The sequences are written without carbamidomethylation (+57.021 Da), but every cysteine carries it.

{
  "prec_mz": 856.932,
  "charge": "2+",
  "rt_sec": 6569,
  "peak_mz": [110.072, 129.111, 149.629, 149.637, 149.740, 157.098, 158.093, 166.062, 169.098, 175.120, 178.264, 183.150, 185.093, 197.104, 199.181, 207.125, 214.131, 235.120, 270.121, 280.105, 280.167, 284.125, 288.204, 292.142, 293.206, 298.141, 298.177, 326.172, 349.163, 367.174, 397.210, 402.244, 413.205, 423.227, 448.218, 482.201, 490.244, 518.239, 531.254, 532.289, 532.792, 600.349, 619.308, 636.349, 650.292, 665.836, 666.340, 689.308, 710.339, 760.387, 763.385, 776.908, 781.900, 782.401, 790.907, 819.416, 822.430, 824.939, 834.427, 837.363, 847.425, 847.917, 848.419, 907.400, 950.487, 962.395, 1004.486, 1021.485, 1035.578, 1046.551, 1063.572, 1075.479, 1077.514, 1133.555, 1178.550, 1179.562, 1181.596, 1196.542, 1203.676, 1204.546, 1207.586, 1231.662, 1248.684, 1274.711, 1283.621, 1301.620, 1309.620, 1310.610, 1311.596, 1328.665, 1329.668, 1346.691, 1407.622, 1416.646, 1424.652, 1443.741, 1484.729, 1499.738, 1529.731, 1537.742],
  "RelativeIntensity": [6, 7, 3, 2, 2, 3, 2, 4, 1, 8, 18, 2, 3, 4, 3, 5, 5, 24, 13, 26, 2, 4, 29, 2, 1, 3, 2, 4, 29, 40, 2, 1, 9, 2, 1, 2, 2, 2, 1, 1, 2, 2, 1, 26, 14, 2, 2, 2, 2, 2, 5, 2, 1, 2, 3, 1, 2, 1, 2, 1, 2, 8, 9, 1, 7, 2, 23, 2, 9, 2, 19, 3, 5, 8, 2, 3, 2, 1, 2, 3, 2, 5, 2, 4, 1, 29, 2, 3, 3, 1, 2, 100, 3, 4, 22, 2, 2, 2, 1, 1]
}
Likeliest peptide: GRPPIDWQLPADPHGG
Assignment confidence: very high, 99%
Mods: none
Monoisotopic mass: 1711.8431 Da
Matched intensity: 54%
Backbone bonds with an ion: 10 of 15
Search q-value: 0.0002
From protein: Uracil-DNA glycosylase (ung, Q2K580)
Residues: 194-209
Taxon: Rhizobium etli
Precursor neutral mass: 1711.849 Da
Residues whose order the peaks leave open: G1-R2, P3-D6, P10-A11
Fragment assignments: 110.072 H immonium, 169.098 int(PA), 197.104 b2-NH3, 207.125 int(PH-CO), 214.131 b2, 235.120 int(PH), 270.121 y3, 284.125 int(PAD), 292.142 int(PHG), 326.172 int(PID), 349.163 y4-H2O, 367.174 y4, 397.210 int(LPAD), 423.227 int(PPID), 482.201 y5, 518.239 int(PADPH), 532.289 b9++, 532.792 b9++ M+1, 636.349 b6, 650.292 y7, 781.900 b14-H2O++, 782.401 b14-H2O++ M+1, 790.907 b14++, 819.416 b15++, 822.430 b7, 848.419 p-NH3++, 950.487 b8, 1035.578 a9, 1046.551 b9-NH3, 1063.572 b9, 1077.514 y10, 1231.662 b11, 1329.668 b12-NH3, 1346.691 b12, 1443.741 b13, 1499.738 y14

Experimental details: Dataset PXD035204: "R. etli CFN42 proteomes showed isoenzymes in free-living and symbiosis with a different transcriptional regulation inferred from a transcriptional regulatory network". Species of origin: Rhizobium etli CFN 42. Sample details: strain: CFN42; material: bacteroids from root nodules; setting: symbiosis with Phaseolus vulgaris; time: 18 days post-inoculation. Enzyme: trypsin. Fragmentation by HCD; spectra measured on LTQ.